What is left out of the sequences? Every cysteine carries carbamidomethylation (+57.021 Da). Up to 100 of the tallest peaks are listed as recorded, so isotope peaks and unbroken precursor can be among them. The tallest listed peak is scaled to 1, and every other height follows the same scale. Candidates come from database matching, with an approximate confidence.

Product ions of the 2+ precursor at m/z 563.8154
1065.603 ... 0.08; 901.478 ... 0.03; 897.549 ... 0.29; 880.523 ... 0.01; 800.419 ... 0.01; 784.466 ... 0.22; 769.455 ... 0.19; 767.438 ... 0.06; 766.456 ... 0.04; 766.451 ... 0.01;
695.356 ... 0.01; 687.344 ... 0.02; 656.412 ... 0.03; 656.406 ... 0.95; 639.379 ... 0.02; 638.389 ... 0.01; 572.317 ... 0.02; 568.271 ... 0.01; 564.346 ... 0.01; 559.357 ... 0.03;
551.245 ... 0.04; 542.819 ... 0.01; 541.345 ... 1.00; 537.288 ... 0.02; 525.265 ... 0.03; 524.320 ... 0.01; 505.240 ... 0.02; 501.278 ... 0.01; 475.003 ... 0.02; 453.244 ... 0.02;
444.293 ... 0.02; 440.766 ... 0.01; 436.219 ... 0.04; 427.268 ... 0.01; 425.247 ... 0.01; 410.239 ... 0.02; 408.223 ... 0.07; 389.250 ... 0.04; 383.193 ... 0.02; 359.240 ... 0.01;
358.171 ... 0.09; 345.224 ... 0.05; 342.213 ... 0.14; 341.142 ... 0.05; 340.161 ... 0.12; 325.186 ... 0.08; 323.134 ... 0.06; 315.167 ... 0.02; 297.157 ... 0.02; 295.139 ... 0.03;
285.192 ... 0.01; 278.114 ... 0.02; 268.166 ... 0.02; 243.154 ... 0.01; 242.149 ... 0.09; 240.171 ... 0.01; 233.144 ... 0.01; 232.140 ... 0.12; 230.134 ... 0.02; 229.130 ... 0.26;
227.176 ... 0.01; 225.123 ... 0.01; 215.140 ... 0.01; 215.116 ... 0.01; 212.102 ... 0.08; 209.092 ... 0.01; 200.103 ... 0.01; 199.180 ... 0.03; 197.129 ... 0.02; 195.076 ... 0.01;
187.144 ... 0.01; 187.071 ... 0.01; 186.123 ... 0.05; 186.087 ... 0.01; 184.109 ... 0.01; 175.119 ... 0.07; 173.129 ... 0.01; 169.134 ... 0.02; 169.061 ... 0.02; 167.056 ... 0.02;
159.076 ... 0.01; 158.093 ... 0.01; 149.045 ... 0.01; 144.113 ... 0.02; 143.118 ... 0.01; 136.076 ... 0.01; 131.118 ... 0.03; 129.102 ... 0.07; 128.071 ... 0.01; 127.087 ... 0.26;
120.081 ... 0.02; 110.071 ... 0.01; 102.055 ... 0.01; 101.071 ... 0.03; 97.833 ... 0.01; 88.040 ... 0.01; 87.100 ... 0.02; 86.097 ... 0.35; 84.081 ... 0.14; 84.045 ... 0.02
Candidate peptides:
1. EGK(carb)LDPVIGR, fairly high
Modifications: carbamylation on K3
Theoretical neutral mass: 1125.6142 Da
Precursor error: +1.8 ppm
Explained intensity: 38%
Bond coverage: 7 of 9
Residues the ladder does not order: E1-G2, L4-D5
Peak assignments: y1 = 175.119; y2 = 232.140; y3 = 345.224; y4 = 444.293; y5 = 541.345; y7 = 769.455; b2 = 187.071; b3 = 358.171; y1-NH3 = 158.093; y2-NH3 = 215.116; y4-NH3 = 427.268; y5-NH3 = 524.320; b2-H2O = 169.061; b3-H2O = 340.161; b3-NH3 = 341.142; b4-H2O = 453.244; b5-H2O = 568.271; b7-NH3++ = 383.193; a1 = 102.055; a2 = 159.076; internal GK(carb)L = 342.213; E-H2O immonium = 84.045; L/I immonium = 86.097; D immonium = 88.040; L/I immonium isotope = 87.100; y2 isotope = 233.144

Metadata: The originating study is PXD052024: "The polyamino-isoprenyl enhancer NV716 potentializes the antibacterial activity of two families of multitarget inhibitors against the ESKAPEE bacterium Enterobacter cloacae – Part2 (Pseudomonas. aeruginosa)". Sample species: Pseudomonas aeruginosa BWHPSA046. Sample conditions: strain: PAO1; material: total cell lysate; extract: streptavidin enrichment of desthiobiotin-clicked proteins. Protein digestion was performed with trypsin. The instrument used was Q Exactive Plus. Where isotope peaks gave a fragment's charge, it was converted to its singly charged m/z.